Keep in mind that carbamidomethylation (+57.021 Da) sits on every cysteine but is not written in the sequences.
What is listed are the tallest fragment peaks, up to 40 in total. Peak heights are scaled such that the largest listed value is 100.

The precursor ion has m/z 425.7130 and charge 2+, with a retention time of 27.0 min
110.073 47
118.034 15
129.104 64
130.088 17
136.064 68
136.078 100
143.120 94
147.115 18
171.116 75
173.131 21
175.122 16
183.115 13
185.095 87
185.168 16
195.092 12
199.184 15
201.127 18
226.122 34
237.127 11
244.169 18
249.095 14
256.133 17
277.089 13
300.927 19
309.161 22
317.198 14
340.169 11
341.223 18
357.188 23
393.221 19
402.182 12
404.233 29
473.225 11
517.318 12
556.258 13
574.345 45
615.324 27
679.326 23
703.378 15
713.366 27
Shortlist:
1. M(+15.99)EGLSAAR [fairly confident, 90%]
Modified residues: oxidation on M1
Monoisotopic mass: 849.4015 Da
Precursor error: +11.7 ppm
Explained intensity: 14%
Bond coverage: 6 of 7
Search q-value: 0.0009
Observed mass: 849.411 Da
Residues whose order the peaks leave open: none
Peaks accounted for: 175.12 (y1), 249.10 (a2), 277.09 (b2), 317.20 (y3), 404.23 (y4), 517.32 (y5), 574.35 (y6), 703.38 (y7)

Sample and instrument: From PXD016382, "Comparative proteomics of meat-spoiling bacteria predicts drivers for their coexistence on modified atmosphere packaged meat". Experimental condition: material: bacterial cells; medium: meat simulation medium; time: exponential growth phase. Protein digestion was performed with trypsin. Instrument used: Q Exactive HF-X. Fragmentation used: HCD.